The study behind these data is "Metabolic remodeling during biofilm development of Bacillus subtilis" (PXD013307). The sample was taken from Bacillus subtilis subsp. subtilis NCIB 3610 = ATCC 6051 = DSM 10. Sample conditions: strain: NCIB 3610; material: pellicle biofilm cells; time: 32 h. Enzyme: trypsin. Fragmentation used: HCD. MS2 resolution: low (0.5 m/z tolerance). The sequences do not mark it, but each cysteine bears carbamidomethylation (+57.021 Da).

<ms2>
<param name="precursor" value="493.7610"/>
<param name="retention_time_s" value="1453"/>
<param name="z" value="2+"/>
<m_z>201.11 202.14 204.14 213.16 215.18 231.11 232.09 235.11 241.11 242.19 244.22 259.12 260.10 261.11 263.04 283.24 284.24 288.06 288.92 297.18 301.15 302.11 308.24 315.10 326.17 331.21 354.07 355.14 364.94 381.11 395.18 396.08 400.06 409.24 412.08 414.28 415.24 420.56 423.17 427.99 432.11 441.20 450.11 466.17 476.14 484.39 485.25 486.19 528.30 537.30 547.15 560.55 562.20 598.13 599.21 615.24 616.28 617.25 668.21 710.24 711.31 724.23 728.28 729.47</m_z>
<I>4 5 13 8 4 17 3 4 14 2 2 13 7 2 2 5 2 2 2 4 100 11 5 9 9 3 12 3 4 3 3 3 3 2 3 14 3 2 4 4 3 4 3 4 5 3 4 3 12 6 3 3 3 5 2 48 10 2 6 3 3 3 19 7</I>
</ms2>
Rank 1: EEISNLPGK
Confidence: 0.99
Modifications: none
Chemical formula: C42H71N11O16
Share of listed intensity explained: 60%
Backbone bonds with an ion: 6 of 8
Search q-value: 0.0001
Observed mass: 985.507 Da
Residues the ladder does not order: G8-K9
Peak identities:
204.14: y2+
231.11: a2+
241.11: b2-H2O+
259.12: b2+
301.15: y3+
354.07: b3-H2O+
355.14: b3-H2O+ isotope
414.28: y4+
415.24: y4+ isotope
441.20: b4-H2O+
528.30: y5+
615.24: y6+
616.28: y6+ isotope
728.28: y7+
729.47: y7+ isotope